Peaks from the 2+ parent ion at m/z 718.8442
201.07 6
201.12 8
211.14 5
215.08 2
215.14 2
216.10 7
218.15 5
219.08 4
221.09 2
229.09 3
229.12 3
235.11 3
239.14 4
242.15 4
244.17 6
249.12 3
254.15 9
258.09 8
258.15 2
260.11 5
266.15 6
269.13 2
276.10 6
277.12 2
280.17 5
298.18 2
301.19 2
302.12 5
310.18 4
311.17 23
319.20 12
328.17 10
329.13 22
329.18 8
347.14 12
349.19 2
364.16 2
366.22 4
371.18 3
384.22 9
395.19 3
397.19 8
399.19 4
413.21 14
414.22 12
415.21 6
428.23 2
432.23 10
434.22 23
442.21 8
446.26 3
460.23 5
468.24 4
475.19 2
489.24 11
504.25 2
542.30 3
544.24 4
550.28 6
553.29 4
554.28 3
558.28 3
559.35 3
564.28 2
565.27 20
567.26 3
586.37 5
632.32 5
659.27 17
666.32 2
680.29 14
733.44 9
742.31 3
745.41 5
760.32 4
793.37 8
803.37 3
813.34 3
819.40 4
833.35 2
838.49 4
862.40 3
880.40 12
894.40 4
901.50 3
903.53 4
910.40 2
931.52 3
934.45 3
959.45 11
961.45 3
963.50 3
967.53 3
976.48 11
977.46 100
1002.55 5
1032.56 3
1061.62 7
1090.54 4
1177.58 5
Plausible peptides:
- AGMSLPSIDMN[+0.9840]TAK - 99%
Molecular formula: C59H101N15O22S2; Precursor error: +3.6 ppm; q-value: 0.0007; Measured neutral mass: 1435.674 Da
Peak assignments:
* 218.15 = y2
* 319.20 = y3
* 434.22 = y4
* 565.27 = y5
* 680.29 = y6
* 793.37 = y7
* 397.19 = y7 2+
* 880.40 = y8
* 977.46 = y9
* 489.24 = y9 2+
* 1090.54 = y10
* 1177.58 = y11
* 260.11 = b3
* 347.14 = b4
* 460.23 = b5
* 201.12 = y2-NH3
* 301.19 = y3-H2O
* 862.40 = y8-H2O
* 959.45 = y9-H2O
* 329.13 = b4-H2O
* 442.21 = b5-H2O
* 432.23 = a5
* 201.07 = internal-MS-H2O
* 211.14 = internal-LP
* 219.08 = internal-MS
* 229.12 = internal-ID
* 258.09 = internal-GMS-H2O
* 276.10 = internal-GMS
* 280.17 = internal-SLP-H2O
* 298.18 = internal-SLP
* 413.21 = internal-PSID
* 544.24 = internal-PSIDM
* 659.27 = internal-PSIDMN[+0.9840]

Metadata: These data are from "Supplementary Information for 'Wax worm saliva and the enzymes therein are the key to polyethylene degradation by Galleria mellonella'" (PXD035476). The sample analysed here came from Galleria mellonella. Conditions of this sample: material: saliva; time: larva; medium: beeswax. Digestion enzyme: trypsin. Tandem mass spectra were obtained on Q Exactive HF.